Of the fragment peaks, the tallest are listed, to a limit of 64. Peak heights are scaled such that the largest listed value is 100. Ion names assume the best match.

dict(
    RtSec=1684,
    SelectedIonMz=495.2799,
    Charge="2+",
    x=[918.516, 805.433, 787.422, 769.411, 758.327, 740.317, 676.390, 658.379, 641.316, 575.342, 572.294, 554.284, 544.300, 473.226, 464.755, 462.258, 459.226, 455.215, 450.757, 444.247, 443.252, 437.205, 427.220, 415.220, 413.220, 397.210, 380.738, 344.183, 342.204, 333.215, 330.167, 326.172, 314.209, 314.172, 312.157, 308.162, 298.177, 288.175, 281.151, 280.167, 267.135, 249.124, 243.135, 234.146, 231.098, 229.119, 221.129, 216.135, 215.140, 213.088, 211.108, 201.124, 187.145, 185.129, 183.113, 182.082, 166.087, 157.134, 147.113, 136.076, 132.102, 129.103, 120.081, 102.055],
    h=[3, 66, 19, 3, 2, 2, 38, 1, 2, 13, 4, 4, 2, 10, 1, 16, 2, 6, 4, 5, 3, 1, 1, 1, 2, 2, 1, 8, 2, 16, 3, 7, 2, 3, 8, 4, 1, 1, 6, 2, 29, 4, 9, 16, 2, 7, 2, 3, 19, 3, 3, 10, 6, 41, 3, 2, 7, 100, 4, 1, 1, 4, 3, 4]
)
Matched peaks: y1 = 147.113 | y2 = 234.146 | y3 = 333.215 | y4 = 462.258 | y5 = 575.342 | y5 2+ = 288.175 | y6 = 676.390 | y7 = 805.433 | y8 = 918.516 | b2 = 185.129 | b3 = 314.172 | b4 = 415.220 | y1-H2O = 129.103 | y2-H2O = 216.135 | y4-H2O = 444.247 | y6-H2O = 658.379 | y7-H2O = 787.422 | y8-H2O 2+ = 450.757 | b4-H2O = 397.210 | a2 = 157.134 | internal-TI-CO = 187.145 | internal-EV-CO = 201.124 | internal-EV-H2O = 211.108 | internal-ET-H2O = 213.088 | internal-TI = 215.140 | internal-EV = 229.119 | internal-ET = 231.098 | internal-LE = 243.135 | internal-LET-H2O = 326.172 | internal-IEV = 342.204 | internal-LET = 344.183 | internal-TIEV = 443.252 | internal-ETIE = 473.226 | imm. E = 102.055
Candidate: ALETIEVSK
Confidence: very strong
Theoretical neutral mass: 988.5441 Da; Precursor error: +1.2 ppm; Matched intensity: 80%; Cleavages seen: 8 of 8; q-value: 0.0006; Precursor neutral mass: 988.545 Da; Specificity: one end was not made by the enzyme

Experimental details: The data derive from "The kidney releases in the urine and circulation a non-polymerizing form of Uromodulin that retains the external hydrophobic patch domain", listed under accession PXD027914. Biological source: Homo sapiens. Recorded for this sample: method: Orbitrap Fusion Lumos, chymotrypsin digest, EThcD. The protease used was chymotrypsin. How were the ions fragmented? By HCD.